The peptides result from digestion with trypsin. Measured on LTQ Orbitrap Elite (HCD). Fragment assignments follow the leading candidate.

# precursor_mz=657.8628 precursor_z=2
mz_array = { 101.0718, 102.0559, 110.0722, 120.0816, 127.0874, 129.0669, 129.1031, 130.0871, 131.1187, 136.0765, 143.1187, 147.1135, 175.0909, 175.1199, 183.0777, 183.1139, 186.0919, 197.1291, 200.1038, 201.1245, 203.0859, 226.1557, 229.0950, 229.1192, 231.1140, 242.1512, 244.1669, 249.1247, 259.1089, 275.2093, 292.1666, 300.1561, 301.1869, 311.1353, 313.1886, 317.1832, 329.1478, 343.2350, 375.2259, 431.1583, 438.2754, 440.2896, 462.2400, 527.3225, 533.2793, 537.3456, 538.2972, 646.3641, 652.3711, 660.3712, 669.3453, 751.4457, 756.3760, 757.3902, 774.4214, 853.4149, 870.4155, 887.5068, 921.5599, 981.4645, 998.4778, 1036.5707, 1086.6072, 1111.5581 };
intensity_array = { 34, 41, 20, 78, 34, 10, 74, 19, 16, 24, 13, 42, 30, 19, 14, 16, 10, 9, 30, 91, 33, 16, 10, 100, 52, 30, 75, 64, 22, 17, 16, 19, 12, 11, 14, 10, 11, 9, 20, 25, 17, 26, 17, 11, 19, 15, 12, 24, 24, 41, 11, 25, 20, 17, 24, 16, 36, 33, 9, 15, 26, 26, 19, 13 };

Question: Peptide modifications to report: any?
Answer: No modifications to list.

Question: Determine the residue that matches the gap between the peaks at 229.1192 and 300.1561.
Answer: The match is alanine (A): gap 71.0369, residue mass 71.0371.

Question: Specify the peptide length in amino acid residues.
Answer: Length: 12 residues.

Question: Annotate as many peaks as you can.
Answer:
mz,ion
147.1135,y1 +K
244.1669,y2 +P
462.2400,y4 +SM
533.2793,y5 +A
646.3641,y6 +L
774.4214,y7 +Q
887.5068,y8 +L
1086.6072,y10 +AQ
229.1192,b2 +VE
300.1561,b3 +A
129.1031,y1-H2O
130.0871,y1-NH3
226.1557,y2-H2O
757.3902,y7-NH3
201.1245,a2
311.1353,internal-EAQ-H2O
313.1886,internal-AQL
329.1478,internal-EAQ
101.0718,immonium Q
102.0559,immonium E

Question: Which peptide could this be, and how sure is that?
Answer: VEAQLQLASMPK (confidence 99%)
Likely also present: AMLQNSMSLYR, charge 2, m/z 657.32; its peaks: y1 175.1199, b2 203.0859, y4 538.2972, y5 669.3453, y6 756.3760, y7 870.4155, y8 998.4778, y9 1111.5581